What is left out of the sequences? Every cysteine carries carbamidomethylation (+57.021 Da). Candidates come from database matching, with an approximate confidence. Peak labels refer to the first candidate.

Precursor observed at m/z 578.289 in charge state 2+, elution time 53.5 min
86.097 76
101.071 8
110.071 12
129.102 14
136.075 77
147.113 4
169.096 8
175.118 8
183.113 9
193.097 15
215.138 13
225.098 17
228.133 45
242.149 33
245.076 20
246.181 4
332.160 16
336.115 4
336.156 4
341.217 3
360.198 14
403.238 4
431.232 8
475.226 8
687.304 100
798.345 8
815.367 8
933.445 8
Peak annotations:
175.118  y1 +R
360.198  y3 +GQ
475.226  y4 +D
687.304  y6 +PD
815.367  y7 +Q
228.133  b3 +AGV
341.217  b4 +L
798.345  y7-NH3
101.071  a2
242.149  int LQ
86.097  Imm-L/I
Candidate: AGVLQPDDGQR
Posterior probability: 99%
Other candidates: nothing close
Modified residues: none
Share of listed intensity explained: 57%
Bonds covered: 6 of 10
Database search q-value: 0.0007
Source protein: Acyl-coenzyme A dehydrogenase (fadE, Q88LN6)
Organism: Pseudomonas putida
Measured neutral mass: 1154.563 Da
Order not shown by the fragments: A1-V3, P6-D7, G9-Q10

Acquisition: Source organism: Pseudomonas putida KT2440. Recorded for this sample: strain: PaW85 (KT2440 isogenic); material: whole cells; genotype: rluA deletion; medium: M9 glucose + casamino acids; time: mid-log phase. Digestion protease: trypsin. MS instrument: LTQ Orbitrap XL.